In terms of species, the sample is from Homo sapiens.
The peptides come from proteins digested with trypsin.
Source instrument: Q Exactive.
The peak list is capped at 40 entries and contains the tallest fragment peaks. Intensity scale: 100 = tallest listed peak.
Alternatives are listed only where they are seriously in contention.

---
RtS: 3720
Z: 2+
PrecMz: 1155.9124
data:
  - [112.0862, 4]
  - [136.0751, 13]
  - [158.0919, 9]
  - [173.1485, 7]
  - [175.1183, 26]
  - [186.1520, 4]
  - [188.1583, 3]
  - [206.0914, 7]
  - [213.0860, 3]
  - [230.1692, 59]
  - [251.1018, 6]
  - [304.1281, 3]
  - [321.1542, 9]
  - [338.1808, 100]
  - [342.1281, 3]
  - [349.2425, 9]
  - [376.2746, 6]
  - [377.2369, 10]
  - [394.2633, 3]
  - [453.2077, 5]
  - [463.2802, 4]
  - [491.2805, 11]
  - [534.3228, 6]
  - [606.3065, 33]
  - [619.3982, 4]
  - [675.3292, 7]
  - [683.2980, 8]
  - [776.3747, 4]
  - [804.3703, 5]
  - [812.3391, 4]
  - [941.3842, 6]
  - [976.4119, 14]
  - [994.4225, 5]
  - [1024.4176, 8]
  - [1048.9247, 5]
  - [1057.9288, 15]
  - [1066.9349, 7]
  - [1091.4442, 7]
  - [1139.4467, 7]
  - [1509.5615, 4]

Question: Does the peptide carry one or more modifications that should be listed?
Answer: Yes, a TMT 6/10/11-plex tag on the N-terminus, phosphorylation on S4 and phosphorylation on T9.

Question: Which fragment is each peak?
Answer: [(175.1183, "y1"), (338.1808, "y2"), (453.2077, "y3"), (683.2980, "y5"), (812.3391, "y6"), (941.3842, "y7"), (377.2369, "b1"), (491.2805, "b2"), (606.3065, "b3"), (158.0919, "y1-NH3"), (321.1542, "y2-NH3"), (1024.4176, "y8-H3PO4"), (1139.4467, "y9-H3PO4"), (675.3292, "b4-H3PO4"), (804.3703, "b5-H3PO4"), (976.4119, "b7-H3PO4"), (1091.4442, "b8-H3PO4"), (349.2425, "a1"), (463.2802, "a2"), (112.0862, "R-NH3 immonium"), (136.0751, "Y immonium"), (230.1692, "whole tag")]

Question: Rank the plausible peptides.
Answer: (+229.16)-FNDS(+79.97)EGDDT(+79.97)EETEDYR - 99%

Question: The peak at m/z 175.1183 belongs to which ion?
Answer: The peak at m/z 175.1183 is assigned to y1, which represents the last residue (R), charge 1+.

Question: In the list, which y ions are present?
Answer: y1, y2, y3, y5, y6 and y7.